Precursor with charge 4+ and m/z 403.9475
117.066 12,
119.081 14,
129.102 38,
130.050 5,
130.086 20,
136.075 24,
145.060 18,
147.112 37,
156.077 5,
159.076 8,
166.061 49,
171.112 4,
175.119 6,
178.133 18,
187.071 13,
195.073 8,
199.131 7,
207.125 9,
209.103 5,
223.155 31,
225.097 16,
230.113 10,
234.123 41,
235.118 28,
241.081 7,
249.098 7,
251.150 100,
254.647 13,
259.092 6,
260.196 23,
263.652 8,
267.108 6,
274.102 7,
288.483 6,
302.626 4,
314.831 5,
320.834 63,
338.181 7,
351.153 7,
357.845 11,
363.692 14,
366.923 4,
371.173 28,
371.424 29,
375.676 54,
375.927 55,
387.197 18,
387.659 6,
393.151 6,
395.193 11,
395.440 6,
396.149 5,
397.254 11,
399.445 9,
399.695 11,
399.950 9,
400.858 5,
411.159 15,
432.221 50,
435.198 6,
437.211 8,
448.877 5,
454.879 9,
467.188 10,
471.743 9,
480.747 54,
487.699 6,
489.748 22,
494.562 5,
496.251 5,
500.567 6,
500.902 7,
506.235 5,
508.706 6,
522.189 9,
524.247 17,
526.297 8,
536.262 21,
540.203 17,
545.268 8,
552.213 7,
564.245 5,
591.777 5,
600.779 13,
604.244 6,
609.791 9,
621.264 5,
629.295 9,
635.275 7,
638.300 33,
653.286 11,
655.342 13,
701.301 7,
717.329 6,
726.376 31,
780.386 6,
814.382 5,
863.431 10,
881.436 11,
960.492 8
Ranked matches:
- LHSGEEPHAEEHLK: confident
PTMs: none | Precursor error: -2.0 ppm | Backbone bonds with an ion: 13 of 13 | Protein's organism: Homo sapiens | Order not shown by the fragments: none
Interpreted peaks: 117.066 internal-SG-28; 129.102 y1-18; 130.086 y1-17; 145.060 internal-SG; 147.112 y1; 159.076 internal-GE-28; 187.071 internal-GE; 199.131 y3^2; 207.125 internal-PH-28; 209.103 internal-HA; 223.155 a2; 225.097 internal-HS; 235.118 internal-PH; 241.081 internal-EE-18; 249.098 internal-EH-18; 251.150 b2; 254.647 y4-18^2; 259.092 internal-EE; 260.196 y2; 263.652 y4^2; 267.108 internal-EH; 274.102 internal-SGE; 288.483 y7^3; 320.834 y8^3; 338.181 b3; 363.692 y6^2; 375.676 b7^2; 396.149 internal-EEH; 397.254 y3; 399.445 prec-18^4; 399.695 prec-18^4 isotope; 399.950 prec-18^4 2nd isotope; 411.159 internal-HSGE; 432.221 y7^2; 435.198 b8-18^2; 454.879 y12^3; 467.188 internal-HAEE; 471.743 y8-18^2; 480.747 y8^2; 496.251 a5; 500.567 y13^3; 500.902 y13^3 isotope; 506.235 b5-18; 524.247 b5; 526.297 y4; 536.262 y9-18^2; 545.268 y9^2; 600.779 y10-18^2; 609.791 y10^2; 629.295 y11-18^2; 635.275 b6-18; 638.300 y11^2; 653.286 b6; 655.342 y5; 701.301 internal-PHAEEH; 726.376 y6; 863.431 y7; 960.492 y8

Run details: Derived from Homo sapiens. Recorded for this sample: strain: K562; treatment: none (nuclear proteome); extract: nuclear extract, FASP digest; method: label-free, SAX fractionation; fraction: SAX pH 6. The method of fragmentation was HCD.